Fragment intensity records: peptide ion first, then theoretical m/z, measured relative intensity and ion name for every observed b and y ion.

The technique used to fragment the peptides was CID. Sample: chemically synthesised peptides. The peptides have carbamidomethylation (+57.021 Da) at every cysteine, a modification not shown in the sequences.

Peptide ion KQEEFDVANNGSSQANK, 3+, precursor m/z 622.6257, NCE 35
257.161=1% = b2
258.127=9% = b4++
261.156=26% = y2
274.145=1% = y5++
332.193=25% = y3
346.172=8% = y7++
386.203=9% = b3
389.174=6% = b6++
403.194=13% = y8++
438.709=41% = b7++
460.215=56% = y9++
460.251=56% = y4
474.227=61% = b8++
495.734=27% = y10++
515.246=26% = b4
531.249=48% = b9++
547.283=55% = y5
588.270=100% = b10++
602.781=22% = y12++
634.315=40% = y6
660.297=41% = b12++
662.314=12% = b5
676.315=6% = y13++
691.337=79% = y7
703.813=18% = b13++
740.837=13% = y14++
767.842=29% = b14++
777.341=31% = b6
803.361=33% = b15++
805.358=51% = y15++
805.380=51% = y8
860.382=98% = b16++
869.387=11% = y16++
876.410=71% = b7
919.423=30% = y9
947.447=47% = b8
990.460=6% = y10
1061.490=16% = b9
1089.528=1% = y11
1175.533=2% = b10

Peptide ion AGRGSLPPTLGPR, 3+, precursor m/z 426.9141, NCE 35
129.066=9% = b2
143.087=2% = b3++
165.100=2% = y3++
175.119=16% = y1
215.114=6% = b5++
221.642=2% = y4++
271.656=10% = b6++
272.166=24% = y5++
272.172=24% = y2
285.167=4% = b3
320.182=96% = b7++
320.692=96% = y6++
329.193=38% = y3
342.188=11% = b4
368.709=15% = b8++
369.219=82% = y7++
419.233=18% = b9++
429.220=1% = b5
442.277=11% = y4
469.277=2% = y9++
475.775=30% = b10++
504.285=15% = b11++
542.305=100% = b6
543.325=46% = y5
604.349=4% = y12++
639.357=5% = b7
640.378=25% = y6
736.410=1% = b8
737.430=3% = y7
837.458=1% = b9

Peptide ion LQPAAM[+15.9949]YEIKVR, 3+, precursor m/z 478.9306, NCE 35
175.119=1% = y1
242.150=100% = b2
258.187=1% = y4++
274.187=1% = y2
322.708=1% = y5++
339.203=1% = b3
402.282=1% = y3
404.240=1% = y6++
410.240=1% = b4
513.276=2% = y8++
515.366=1% = y4
548.795=3% = y9++
628.312=1% = b6
630.836=1% = b11++
644.409=1% = y5
661.350=1% = y11++
807.472=1% = y6
920.418=1% = b8
1025.545=1% = y8
1033.502=1% = b9

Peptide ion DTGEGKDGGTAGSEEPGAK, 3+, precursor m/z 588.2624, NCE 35
217.082=8% = b2
218.150=1% = y2
274.103=1% = b3
275.171=1% = y3
315.658=1% = y6++
359.174=3% = y7++
372.224=14% = y4
387.685=5% = y8++
403.146=7% = b4
409.170=1% = b9++
423.204=10% = y9++
459.694=9% = b10++
460.167=9% = b5
473.727=3% = y10++
495.212=25% = b11++
501.267=11% = y5
502.238=3% = y11++
523.723=14% = b12++
530.749=1% = y12++
567.239=8% = b13++
588.262=1% = b6
630.309=12% = y6
631.760=9% = b14++
652.310=1% = y14++
680.821=15% = y15++
703.289=1% = b7
717.341=16% = y7
745.342=5% = y16++
760.311=1% = b8
774.363=100% = y8
808.837=5% = b18++
817.332=2% = b9
845.400=5% = y9
918.380=8% = b10
946.448=1% = y10
989.417=3% = b11
1046.438=1% = b12
1175.517=1% = y13

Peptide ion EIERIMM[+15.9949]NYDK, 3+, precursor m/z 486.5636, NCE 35
147.113=4% = y1
213.105=1% = y3++
243.134=2% = b2
262.140=9% = y2
270.127=3% = y4++
321.184=1% = b5++
343.644=14% = y5++
372.177=1% = b3
386.705=3% = b6++
409.165=19% = y6++
425.203=7% = y3
460.222=2% = b7++
465.707=6% = y7++
517.244=1% = b8++
528.278=1% = b4
539.246=26% = y4
543.757=34% = y8++
598.776=3% = b9++
608.278=17% = y9++
641.362=1% = b5
656.289=1% = b10++
686.281=100% = y5
772.402=2% = b6
817.322=28% = y6
919.438=1% = b7
930.406=1% = y7

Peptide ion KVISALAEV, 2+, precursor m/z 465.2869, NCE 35
228.171=5% = b2
247.129=21% = y2
250.166=1% = b5++
306.708=1% = b6++
318.166=28% = y3
341.255=44% = b3
342.226=19% = b7++
406.747=71% = b8++
428.287=10% = b4
431.250=32% = y4
499.324=40% = b5
502.287=6% = y5
589.319=38% = y6
612.408=61% = b6
683.445=81% = b7
702.403=6% = y7
801.472=1% = y8
812.488=100% = b8

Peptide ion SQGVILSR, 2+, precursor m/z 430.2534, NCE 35
175.119=2% = y1
216.098=39% = b2
262.151=8% = y2
273.119=6% = b3
294.197=1% = y5++
322.708=1% = y6++
372.188=26% = b4
375.235=14% = y3
386.737=2% = y7++
485.272=7% = b5
488.319=48% = y4
587.388=7% = y5
598.356=4% = b6
644.409=100% = y6
685.388=1% = b7

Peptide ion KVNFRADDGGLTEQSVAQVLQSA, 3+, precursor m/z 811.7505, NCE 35
228.171=1% = b2
245.145=1% = b4++
305.146=5% = y3
323.195=1% = b5++
342.214=1% = b3
358.714=1% = b6++
416.227=2% = b7++
418.230=5% = y4
473.741=5% = b8++
489.282=1% = b4
502.251=2% = b9++
517.298=3% = y5
530.762=2% = b10++
587.304=12% = b11++
637.828=7% = b12++
645.357=6% = y6
645.383=6% = b5
702.349=17% = b13++
716.394=12% = y7
716.420=12% = b6
766.379=24% = b14++
815.462=1% = y8
831.447=1% = b7
859.429=42% = b16++
894.947=24% = b17++
902.494=4% = y9
946.474=2% = b8
958.977=35% = b18++
972.985=1% = y19++
1003.496=1% = b9
1008.511=93% = b19++
1030.553=5% = y10
1046.519=2% = y20++
1060.517=1% = b10
1065.053=98% = b20++
1103.540=1% = y21++
1129.082=100% = b21++
1159.595=3% = y11
1172.598=1% = b22++
1173.601=1% = b11
1260.643=2% = y12
1274.649=1% = b12
1373.727=1% = y13
1403.691=1% = b13
1430.749=1% = y14
1487.770=1% = y15
1602.797=1% = y16
1788.861=1% = y18
1788.887=1% = b17

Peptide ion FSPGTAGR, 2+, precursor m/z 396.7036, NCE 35
175.119=1% = y1
202.616=1% = y4++
232.140=1% = y2
235.108=19% = b2
279.653=100% = y6++
303.178=1% = y3
323.169=1% = y7++
332.160=1% = b3
389.182=1% = b4
404.225=1% = y4
461.247=2% = y5
490.230=1% = b5
558.299=34% = y6
561.267=1% = b6
618.288=1% = b7
645.331=1% = y7